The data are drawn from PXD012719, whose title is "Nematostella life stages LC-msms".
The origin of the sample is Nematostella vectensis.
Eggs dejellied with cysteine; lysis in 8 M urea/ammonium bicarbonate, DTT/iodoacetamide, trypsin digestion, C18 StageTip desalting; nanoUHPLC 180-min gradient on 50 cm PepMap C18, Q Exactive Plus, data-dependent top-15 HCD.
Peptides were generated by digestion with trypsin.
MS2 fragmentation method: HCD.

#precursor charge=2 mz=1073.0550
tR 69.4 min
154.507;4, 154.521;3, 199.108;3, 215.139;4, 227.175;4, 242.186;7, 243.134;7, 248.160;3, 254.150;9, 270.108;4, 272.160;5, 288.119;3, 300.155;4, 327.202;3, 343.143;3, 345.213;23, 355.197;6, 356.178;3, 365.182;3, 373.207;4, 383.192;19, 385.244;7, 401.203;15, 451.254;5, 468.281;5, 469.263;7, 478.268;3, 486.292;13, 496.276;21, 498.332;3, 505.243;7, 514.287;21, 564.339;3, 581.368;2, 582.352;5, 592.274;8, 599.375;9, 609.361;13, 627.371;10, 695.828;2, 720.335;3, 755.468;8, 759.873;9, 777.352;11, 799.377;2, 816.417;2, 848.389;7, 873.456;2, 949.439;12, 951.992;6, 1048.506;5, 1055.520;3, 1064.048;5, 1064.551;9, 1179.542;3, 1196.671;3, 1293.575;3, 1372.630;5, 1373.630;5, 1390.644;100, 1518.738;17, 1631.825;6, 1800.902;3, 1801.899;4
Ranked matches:
  LEGTLLKPNMVTAGQSC(+57.02)PTK [0.99]
Modifications: carbamidomethylation on C17
Formula: C91H157N25O30S2
Theoretical neutral mass: 2144.0970 Da
Precursor mass error: -0.7 ppm
Source protein: Fructose-bisphosphate aldolase (NEMVEDRAFT_v1g244812, A7SF13)
Taxon: Nematostella vectensis
Peptide ends: one end was not made by the enzyme
Order not shown by the fragments: L1-E2, P8-N9, T19-K20
Labelled peaks: 248.16 -> y2, 345.21 -> y3, 505.24 -> y4, 592.27 -> y5, 720.34 -> y6, 777.35 -> y7, 848.39 -> y8, 949.44 -> y9, 1048.51 -> y10, 1179.54 -> y11, 1390.64 -> y13, 695.83 -> y13 2+, 1518.74 -> y14, 759.87 -> y14 2+, 1631.83 -> y15, 816.42 -> y15 2+, 951.99 -> y18 2+, 243.13 -> b2, 300.16 -> b3, 401.20 -> b4, 514.29 -> b5, 627.37 -> b6, 755.47 -> b7, 1196.67 -> b11, 1800.90 -> b17, 327.20 -> y3-H2O, 1372.63 -> y13-H2O, 1373.63 -> y13-NH3, 383.19 -> b4-H2O, 496.28 -> b5-H2O, 609.36 -> b6-H2O, 215.14 -> a2, 272.16 -> a3, 373.21 -> a4, 486.29 -> a5, 599.38 -> a6, 1064.05 -> precursor-H2O 2+, 1064.55 -> precursor-NH3 2+, 199.11 -> int. PT, 227.18 -> int. LL, 242.19 -> int. LK, 270.11 -> int. EGT-H2O, 288.12 -> int. EGT, 343.14 -> int. PNM, 385.24 -> int. GTLL, 1801.90 -> b17 isotope